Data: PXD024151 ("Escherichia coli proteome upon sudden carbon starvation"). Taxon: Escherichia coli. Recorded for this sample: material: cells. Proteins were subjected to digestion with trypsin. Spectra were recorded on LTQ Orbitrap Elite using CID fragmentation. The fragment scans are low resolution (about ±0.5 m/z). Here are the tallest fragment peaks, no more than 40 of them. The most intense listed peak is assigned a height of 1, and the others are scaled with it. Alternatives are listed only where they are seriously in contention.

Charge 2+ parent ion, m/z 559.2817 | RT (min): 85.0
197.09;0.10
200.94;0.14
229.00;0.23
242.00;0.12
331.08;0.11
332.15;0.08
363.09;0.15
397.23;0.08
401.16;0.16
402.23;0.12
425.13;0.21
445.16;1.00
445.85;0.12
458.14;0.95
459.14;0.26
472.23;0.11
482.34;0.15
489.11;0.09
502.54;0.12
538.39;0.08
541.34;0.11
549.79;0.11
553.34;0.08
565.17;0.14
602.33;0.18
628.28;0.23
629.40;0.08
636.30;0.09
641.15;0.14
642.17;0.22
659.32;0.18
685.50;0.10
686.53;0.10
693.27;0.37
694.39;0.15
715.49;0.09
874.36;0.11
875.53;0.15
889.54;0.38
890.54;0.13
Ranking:
#1 IDPVGACVGMR, 99%
Molecular formula: C46H80N14O14S2
Calculated mass: 1116.5420 Da
Precursor mass error: +6.1 ppm
Backbone bonds with an ion: 5 of 10
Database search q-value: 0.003
Protein match: Transcription termination/antitermination protein NusA (nusA, P0AFF8)
Protein positions: 245-255
Order not shown by the fragments: I1-D2, P3-V4, C7-V8, G9-R11
Labelled peaks:
229.00  b2
363.09  y3
397.23  a4
425.13  b4
445.16  y9++ or y4-NH3
553.34  b6
565.17  y5
628.28  a7
636.30  y6
693.27  y7
694.39  y7 isotope
889.54  y9
890.54  y9 isotope